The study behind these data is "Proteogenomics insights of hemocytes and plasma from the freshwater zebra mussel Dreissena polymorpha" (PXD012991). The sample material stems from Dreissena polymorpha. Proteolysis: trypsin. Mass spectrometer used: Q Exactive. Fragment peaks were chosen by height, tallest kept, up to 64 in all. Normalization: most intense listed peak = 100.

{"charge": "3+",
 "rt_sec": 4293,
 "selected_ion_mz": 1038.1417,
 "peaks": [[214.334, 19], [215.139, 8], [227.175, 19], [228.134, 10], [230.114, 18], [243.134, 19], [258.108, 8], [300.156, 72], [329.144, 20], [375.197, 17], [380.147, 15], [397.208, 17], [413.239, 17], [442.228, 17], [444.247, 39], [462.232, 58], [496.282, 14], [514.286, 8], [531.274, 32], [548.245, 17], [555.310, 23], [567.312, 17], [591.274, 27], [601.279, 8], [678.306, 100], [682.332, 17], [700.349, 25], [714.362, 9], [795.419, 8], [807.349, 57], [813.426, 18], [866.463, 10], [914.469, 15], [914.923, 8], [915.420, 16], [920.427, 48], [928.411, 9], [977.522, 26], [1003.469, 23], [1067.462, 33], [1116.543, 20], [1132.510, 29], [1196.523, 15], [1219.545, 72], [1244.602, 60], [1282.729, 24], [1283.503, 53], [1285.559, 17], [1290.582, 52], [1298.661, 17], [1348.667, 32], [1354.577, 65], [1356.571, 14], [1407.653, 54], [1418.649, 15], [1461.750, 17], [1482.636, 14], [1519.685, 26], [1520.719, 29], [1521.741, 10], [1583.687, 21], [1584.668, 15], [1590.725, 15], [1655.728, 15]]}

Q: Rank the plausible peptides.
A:
  VAELTADLAEENTTATQASEM[Oxidation]LESESAER	99%

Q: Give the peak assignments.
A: 215.139 is LT internal; 230.114 is TQ internal; 243.134 is EL internal; 300.156 is b3; 375.197 is y3; 413.239 is b4; 462.232 is y4; 496.282 is b5-H2O; 514.286 is b5; 567.312 is b6-H2O; 591.274 is y5; 678.306 is y6; 682.332 is b7-H2O; 700.349 is b7; 795.419 is b8-H2O; 807.349 is y7; 813.426 is b8; 866.463 is b9-H2O; 920.427 is y8; 1003.469 is y9-CH4SO; 1067.462 is y9; 1132.510 is y10-CH4SO; 1196.523 is y10; 1219.545 is y11-CH4SO; 1290.582 is y12-CH4SO; 1354.577 is y12; 1482.636 is y13; 1519.685 is y14-CH4SO; 1583.687 is y14; 1590.725 is y15-CH4SO

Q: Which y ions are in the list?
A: y3, y4, y5, y6, y7, y8, y9, y10, y12, y13 and y14.